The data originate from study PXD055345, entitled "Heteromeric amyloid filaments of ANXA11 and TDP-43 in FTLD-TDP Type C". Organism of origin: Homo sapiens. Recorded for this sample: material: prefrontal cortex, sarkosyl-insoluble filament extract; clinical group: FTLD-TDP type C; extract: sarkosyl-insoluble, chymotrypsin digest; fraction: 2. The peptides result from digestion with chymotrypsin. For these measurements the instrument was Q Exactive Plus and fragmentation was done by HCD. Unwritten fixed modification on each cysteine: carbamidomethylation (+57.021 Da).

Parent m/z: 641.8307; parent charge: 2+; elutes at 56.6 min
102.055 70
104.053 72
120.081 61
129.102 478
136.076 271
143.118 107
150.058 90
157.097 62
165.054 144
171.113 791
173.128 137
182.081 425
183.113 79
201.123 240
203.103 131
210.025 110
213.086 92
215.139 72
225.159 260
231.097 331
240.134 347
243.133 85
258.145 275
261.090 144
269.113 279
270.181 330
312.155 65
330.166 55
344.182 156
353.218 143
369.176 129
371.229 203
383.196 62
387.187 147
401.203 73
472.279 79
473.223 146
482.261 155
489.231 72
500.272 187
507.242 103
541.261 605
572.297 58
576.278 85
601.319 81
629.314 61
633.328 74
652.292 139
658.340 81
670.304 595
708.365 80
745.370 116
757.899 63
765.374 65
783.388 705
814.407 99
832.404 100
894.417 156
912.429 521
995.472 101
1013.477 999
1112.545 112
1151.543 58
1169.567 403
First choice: IGVTEIEKGSSY
Reliability: 99%
Modifications: none | Molecular formula: C56H91N13O21 | Monoisotopic mass: 1281.6452 Da | Share of listed intensity explained: 84% | Species: Homo sapiens | Precursor neutral mass: 1281.647 Da | Order not fixed by the main ion series: K8-S10
Fragment matches: 102.055 (immonium E), 129.102 (int(GV-CO)), 136.076 (immonium Y), 143.118 (a2+), 157.097 (int(GV)), 171.113 (b2+), 173.128 (int(VT-CO)), 182.081 (y1+), 183.113 (int(VT-H2O)), 201.123 (int(VT)), 203.103 (int(TE-CO)), 213.086 (int(TE-H2O)), 215.139 (int(EI-CO)), 231.097 (int(TE)), 240.134 (int(EK-H2O)), 243.133 (int(EI)), 258.145 (int(EK)), 269.113 (y2+), 270.181 (b3+), 312.155 (int(VTE-H2O)), 330.166 (int(VTE)), 344.182 (int(TEI)), 353.218 (b4-H2O+), 371.229 (b4+), 383.196 (y7-H2O++), 387.187 (int(GVTE)), 472.279 (a5+), 473.223 (int(TEIE)), 482.261 (b5-H2O+), 500.272 (b5+), 507.242 (y9++), 541.261 (y5+), 576.278 (y11-H2O++), 652.292 (y6-H2O+), 670.304 (y6+), 765.374 (y7-H2O+), 783.388 (y7+), 894.417 (y8-H2O+), 912.429 (y8+), 995.472 (y9-H2O+), 1013.477 (y9+), 1112.545 (y10+), 1169.567 (y11+)